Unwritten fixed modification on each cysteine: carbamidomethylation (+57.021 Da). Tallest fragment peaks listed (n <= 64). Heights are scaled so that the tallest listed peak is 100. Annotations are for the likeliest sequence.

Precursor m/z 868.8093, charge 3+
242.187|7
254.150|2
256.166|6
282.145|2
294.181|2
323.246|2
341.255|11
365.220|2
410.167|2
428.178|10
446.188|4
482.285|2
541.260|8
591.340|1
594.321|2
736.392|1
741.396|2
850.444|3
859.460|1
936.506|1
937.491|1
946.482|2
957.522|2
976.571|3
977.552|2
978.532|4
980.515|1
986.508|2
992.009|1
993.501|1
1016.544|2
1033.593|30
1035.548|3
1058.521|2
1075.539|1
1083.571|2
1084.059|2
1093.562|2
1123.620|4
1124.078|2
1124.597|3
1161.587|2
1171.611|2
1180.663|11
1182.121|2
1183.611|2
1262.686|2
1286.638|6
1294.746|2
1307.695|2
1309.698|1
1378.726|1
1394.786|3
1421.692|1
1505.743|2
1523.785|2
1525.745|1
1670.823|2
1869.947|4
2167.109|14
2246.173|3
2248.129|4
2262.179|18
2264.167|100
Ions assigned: 242.187: b2; 282.145: int PPS; 294.181: y2; 323.246: b3-H2O; 341.255: b3; 365.220: y3; 594.321: int PPSIAQ; 736.392: y7; 850.444: y8; 978.532: y9; 992.009: y18++; 1035.548: y19++; 1075.539: y10-H2O; 1084.059: y20++; 1093.562: y10; 1124.078: y21-NH3++; 1182.121: y22++; 1307.695: y12; 1505.743: y14-H2O; 1523.785: y14; 1670.823: y15; 1869.947: y17; 2167.109: y20; 2246.173: y21-H2O; 2264.167: y21
Peptide: LKVPPSIAQFSQ[+0.9840]TLDKNTAAQAFK
Est. probability: 0.90
Lower-ranked matches: LKVPPSIAQ[+0.9840]FSQTLDKNTAAQAFK, probability 0.05
PTMs: deamidation on Q12 | Formula: C118H190N30O36 | Precursor error: +3.9 ppm | Explained intensity: 54% | Residues whose order the peaks leave open: L1-K2, A8-Q9, S11-Q12, T13-L14, T18-Q21, F23-K24

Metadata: Species of origin: Candida albicans. Conditions of this sample: strain: T0; genotype: wild type; material: cells; medium: YPD; time: exponential phase (OD 1.0-1.5). Proteolysis was carried out with trypsin. The mass spectrometer was Q Exactive.